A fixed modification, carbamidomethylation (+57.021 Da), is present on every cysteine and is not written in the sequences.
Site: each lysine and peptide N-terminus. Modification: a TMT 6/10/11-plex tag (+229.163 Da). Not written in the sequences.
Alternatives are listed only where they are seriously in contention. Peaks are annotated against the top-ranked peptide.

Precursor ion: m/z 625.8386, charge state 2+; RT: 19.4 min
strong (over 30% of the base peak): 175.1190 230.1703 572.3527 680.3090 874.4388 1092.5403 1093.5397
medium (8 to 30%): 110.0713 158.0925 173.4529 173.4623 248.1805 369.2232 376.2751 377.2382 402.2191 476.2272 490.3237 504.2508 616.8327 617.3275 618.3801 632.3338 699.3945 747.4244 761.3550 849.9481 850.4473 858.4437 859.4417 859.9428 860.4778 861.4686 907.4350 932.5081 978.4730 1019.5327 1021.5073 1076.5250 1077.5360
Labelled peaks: 175.1190 -> y1 +R | 504.2508 -> y5 | 761.3550 -> y7 +QE | 874.4388 -> y8 +L | 377.2382 -> b1 +F | 490.3237 -> b2 +L | 618.3801 -> b3 +Q | 747.4244 -> b4 +E | 861.4686 -> b5 +N | 932.5081 -> b6 +A | 1019.5327 -> b7 +S | 158.0925 -> y1-17 | 616.8327 -> prec-18^2 | 617.3275 -> prec-17^2 | 230.1703 -> whole tag
Peptide matches:
* FLQENASGR	confident, 99%
Calculated mass: 1249.6618 Da | Precursor mass error: +0.7 ppm | Share of listed intensity explained: 43% | Bonds covered: 8 of 8 | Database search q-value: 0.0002 | Protein: E3 ubiquitin-protein ligase RNF123 (RNF123, Q5XPI4) | Precursor neutral mass: 1249.663 Da | Stretches of unproven order: none
Probable co-eluting peptide: GDYDLNAVR [z=2] - 402.2191 -> b2 | 572.3527 -> y5 | 680.3090 -> b4 | 850.4473 -> y7 | 907.4350 -> b6 | 978.4730 -> b7 | 1077.5360 -> b8

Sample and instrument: The sample is from Homo sapiens. The sample: material: sperm from semen; clinical group: normal. enzyme=trypsin. Data were collected with HCD fragmentation on Orbitrap Fusion.